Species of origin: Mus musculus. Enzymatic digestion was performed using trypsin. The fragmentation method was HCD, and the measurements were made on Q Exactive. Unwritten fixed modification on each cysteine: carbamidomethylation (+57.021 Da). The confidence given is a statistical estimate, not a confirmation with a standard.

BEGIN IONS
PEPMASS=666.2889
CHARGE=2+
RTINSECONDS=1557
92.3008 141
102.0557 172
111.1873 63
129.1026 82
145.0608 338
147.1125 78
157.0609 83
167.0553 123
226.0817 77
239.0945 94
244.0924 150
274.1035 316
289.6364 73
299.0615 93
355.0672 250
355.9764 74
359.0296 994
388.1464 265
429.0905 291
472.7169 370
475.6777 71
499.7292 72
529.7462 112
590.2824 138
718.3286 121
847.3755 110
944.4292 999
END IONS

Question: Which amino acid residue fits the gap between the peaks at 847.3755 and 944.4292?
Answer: Taking the difference yields 97.0537, in agreement with proline (P), residue mass 97.0528.

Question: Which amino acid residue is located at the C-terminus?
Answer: The residue is lysine (K).

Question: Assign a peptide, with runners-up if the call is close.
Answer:
1) SGENPEQDEAQK (confident)

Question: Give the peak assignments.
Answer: imm E (102.0557), y1-H2O (129.1026), b2 (145.0608), y1 (147.1125), internal-EN-H2O (226.0817), internal-EN (244.0924), b3 (274.1035), b4 (388.1464), y8^2 (472.7169), y9^2 (529.7462), y5 (590.2824), y6 (718.3286), y7 (847.3755), y8 (944.4292)

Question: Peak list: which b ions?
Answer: b2, b3 and b4.